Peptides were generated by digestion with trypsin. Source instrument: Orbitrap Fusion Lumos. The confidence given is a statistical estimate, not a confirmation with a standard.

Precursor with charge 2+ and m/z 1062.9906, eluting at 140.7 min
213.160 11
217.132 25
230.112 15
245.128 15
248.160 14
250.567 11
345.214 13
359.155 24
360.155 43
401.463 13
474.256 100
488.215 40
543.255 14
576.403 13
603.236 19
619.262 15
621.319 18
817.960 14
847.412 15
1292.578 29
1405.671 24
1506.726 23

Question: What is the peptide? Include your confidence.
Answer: PFDQMTIEDLNEAFPETK
Probability: 0.99

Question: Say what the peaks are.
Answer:
217.132: a2
245.128: b2
248.160: y2
360.155: b3
474.256: y4
488.215: b4
619.262: b5
621.319: y5
1292.578: y11
1405.671: y12
1506.726: y13

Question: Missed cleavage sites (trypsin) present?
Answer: No, none.

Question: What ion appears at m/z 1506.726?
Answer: m/z 1506.726, ion y13, the last 13 residues (TIEDLNEAFPETK), charge 1+.

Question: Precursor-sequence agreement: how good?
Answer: Theory gives m/z 1062.9933; the error is then -2.6 ppm.

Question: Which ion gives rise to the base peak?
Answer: m/z 474.256 represents y4, namely the last 4 residues (PETK), charge 1+.